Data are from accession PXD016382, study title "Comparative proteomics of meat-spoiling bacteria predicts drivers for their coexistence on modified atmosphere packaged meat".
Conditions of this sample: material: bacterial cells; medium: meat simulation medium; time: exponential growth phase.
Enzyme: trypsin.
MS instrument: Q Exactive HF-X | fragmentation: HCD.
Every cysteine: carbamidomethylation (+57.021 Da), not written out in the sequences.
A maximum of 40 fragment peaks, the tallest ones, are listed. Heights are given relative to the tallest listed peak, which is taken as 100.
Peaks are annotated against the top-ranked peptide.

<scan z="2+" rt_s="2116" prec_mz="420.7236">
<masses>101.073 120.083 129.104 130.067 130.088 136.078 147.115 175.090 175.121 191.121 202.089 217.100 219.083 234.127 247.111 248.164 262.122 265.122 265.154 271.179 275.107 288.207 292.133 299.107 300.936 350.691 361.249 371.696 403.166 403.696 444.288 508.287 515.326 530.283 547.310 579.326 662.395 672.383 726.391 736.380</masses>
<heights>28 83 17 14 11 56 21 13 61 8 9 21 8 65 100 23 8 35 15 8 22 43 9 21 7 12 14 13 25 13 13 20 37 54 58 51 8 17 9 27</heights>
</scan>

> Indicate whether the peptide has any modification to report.
Yes. To report: oxidation on M4.

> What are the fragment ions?
y1 (147.115), y2 (248.164), y3 (361.249), y4 (508.287), y5 (579.326), y6 (726.391), b2 (262.122), y1-H2O (129.104), y1-NH3 (130.088), y4-CH4SO (444.288), y5-CH4SO (515.326), y6-CH4SO (662.395), a2 (234.127), immonium F (120.083)

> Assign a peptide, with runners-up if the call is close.
#1 NFAM[Oxidation]LTK (very strong, 99%)

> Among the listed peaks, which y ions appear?
y1, y2, y3, y4, y5 and y6.